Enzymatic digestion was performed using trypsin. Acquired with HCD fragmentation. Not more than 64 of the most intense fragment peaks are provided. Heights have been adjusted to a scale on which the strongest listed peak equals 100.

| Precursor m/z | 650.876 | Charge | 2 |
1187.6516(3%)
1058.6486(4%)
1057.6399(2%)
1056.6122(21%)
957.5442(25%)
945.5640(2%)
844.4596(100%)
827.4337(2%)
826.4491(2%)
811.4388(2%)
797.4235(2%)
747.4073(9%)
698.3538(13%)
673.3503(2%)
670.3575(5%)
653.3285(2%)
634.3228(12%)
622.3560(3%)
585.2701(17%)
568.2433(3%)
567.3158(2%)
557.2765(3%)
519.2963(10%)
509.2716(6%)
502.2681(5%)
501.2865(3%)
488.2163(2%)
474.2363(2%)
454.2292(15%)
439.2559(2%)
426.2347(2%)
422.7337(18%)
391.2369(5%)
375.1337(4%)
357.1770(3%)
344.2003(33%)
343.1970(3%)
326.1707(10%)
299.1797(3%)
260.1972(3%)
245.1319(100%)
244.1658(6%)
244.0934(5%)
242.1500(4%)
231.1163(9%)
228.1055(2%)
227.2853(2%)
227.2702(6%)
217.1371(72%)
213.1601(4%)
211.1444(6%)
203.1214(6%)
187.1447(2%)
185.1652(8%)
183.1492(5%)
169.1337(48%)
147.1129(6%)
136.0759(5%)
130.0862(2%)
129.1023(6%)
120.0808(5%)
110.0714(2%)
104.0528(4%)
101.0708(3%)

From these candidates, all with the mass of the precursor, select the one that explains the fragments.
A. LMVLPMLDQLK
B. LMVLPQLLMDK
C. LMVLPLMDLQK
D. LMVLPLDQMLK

D = LMVLPLDQMLK.

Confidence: very strong
Annotated peaks: 245.1319 = b2, 844.4596 = y7, 217.1371 = a2, 344.2003 = b3, 957.5442 = y8, 1056.6122 = y9, 422.7337 = y7 2+, 585.2701 = int. PLDQM, 454.2292 = int. PLDQ, 698.3538 = int. PLDQML, 634.3228 = y5, 326.1707 = int. PLD, 519.2963 = y4, 747.4073 = y6, 231.1163 = int. MV, 185.1652 = int. VL-CO, 147.1129 = y1, 129.1023 = y1-H2O, 211.1444 = int. LP, 203.1214 = int. MV-CO, 391.2369 = y3, 502.2681 = y4-NH3, 183.1492 = int. LP-CO, 244.0934 = int. DQ, 375.1337 = int. DQM, 104.0528 = immonium M, 213.1601 = int. VL, 1187.6516 = y10, 501.2865 = y4-H2O, 260.1972 = y2, 357.1770 = int. LDQ, 101.0708 = immonium Q, 826.4491 = y7-H2O, 130.0862 = y1-NH3, 488.2163 = int. LDQM, 827.4337 = y7-NH3, 439.2559 = int. LPLD